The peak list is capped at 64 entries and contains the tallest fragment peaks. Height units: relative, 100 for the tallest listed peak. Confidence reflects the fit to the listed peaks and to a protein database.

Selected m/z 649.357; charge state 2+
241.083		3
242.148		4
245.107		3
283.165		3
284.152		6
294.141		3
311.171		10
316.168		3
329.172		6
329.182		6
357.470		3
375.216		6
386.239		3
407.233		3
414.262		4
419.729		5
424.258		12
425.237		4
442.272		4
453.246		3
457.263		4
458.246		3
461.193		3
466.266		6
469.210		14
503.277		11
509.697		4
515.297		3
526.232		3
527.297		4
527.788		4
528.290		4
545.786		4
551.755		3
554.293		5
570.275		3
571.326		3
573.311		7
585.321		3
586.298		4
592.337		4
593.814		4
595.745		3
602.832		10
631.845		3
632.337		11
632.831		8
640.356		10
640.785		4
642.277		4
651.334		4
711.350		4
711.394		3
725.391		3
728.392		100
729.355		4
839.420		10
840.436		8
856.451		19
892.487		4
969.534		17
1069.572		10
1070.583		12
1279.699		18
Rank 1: NLTLQPGAQDLK
Estimated probability: 99%
PTMs: none | Formula: C56H96N16O19 | Share of listed intensity explained: 47% | Species: Caulobacter vibrioides | Neutral mass: 1296.699 Da | Stretches of unproven order: P6-A8, Q9-K12
Ions assigned:
m/z 242.148: internal LQ
m/z 311.171: b(3)-H2O
m/z 329.182: b(3)
m/z 424.258: b(4)-H2O
m/z 425.237: b(4)-NH3
m/z 503.277: y(4)
m/z 592.337: y(11)++
m/z 640.356: p-H2O++
m/z 728.392: y(7)
m/z 839.420: y(8)-NH3
m/z 856.451: y(8)
m/z 969.534: y(9)
m/z 1070.583: y(10)

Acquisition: Sampled organism(s): Caulobacter vibrioides NA1000. Sample conditions: strain: NA1000; medium: PYE. Proteolysis: trypsin. Note that the instrument was timsTOF Pro.